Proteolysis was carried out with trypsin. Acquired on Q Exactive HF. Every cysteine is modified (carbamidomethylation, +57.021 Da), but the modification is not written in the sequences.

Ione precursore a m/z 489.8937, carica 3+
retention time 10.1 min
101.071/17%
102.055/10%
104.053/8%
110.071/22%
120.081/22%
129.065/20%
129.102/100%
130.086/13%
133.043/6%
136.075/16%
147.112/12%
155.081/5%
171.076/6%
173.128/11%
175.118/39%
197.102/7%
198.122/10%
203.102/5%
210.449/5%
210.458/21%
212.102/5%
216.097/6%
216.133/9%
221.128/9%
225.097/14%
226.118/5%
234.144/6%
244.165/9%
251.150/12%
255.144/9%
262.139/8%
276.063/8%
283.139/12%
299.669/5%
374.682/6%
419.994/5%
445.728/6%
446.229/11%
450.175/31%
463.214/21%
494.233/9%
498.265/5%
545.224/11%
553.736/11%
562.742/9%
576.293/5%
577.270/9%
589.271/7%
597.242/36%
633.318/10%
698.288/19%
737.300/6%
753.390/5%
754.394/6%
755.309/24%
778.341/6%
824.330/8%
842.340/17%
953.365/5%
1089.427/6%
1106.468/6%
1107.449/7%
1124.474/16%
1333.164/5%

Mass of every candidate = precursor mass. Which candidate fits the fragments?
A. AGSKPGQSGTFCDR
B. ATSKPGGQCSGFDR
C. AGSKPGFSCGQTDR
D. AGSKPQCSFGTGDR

The answer is A.

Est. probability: 0.99
Assignments: 175.118 = y1; 597.242 = y4; 450.175 = y3; 755.309 = y6; 120.081 = immonium F; 129.065 = b2; 698.288 = y5; 842.340 = y7; 101.071 = a2; 1124.474 = y10; 283.139 = internal PGQ; 553.736 = y10-H2O²⁺; 562.742 = y10²⁺; 221.128 = b5²⁺; 824.330 = y7-H2O; 1107.449 = y10-NH3; 133.043 = immonium C(cam); 1106.468 = y10-H2O; 737.300 = y6-H2O; 216.097 = b3; 498.265 = b6; 953.365 = y8-NH3